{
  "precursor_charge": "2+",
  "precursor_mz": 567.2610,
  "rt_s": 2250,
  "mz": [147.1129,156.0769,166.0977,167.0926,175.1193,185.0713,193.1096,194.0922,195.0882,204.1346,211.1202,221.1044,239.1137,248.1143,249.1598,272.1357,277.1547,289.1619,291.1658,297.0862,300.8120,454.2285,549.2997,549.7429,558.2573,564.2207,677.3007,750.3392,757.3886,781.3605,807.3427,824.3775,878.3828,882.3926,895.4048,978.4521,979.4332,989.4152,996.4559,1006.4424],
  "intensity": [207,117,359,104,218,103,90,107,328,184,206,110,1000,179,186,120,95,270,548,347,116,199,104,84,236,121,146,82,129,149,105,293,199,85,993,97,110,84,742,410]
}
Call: HTAFIC[Carbamidomethyl]DRN (very high)
Mods: carbamidomethylation on C6
Molecular formula: C47H72N16O15S
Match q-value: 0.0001
From protein: Phosphopantothenate--cysteine ligase (Ppcs, D4A6X7)
Order not shown by the fragments: C6-D7, R8-N9
Annotation: 211.1202 a2, 221.1044 b2-H2O, 239.1137 b2, 272.1357 y2-NH3, 289.1619 y2, 558.2573 precursor-H2O++, 564.2207 y4, 677.3007 y5, 807.3427 y6-NH3, 824.3775 y6, 878.3828 y7-NH3, 895.4048 y7, 978.4521 y8-H2O, 979.4332 y8-NH3, 996.4559 y8

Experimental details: Biological source: Rattus norvegicus. Sample details: strain: Sprague-Dawley; material: liver; treatment: disulfiram; dose: 100 mg/kg body weight; medium: standard diet; time: 12 weeks. Proteins were subjected to digestion with trypsin. Acquisition: HCD on Q Exactive.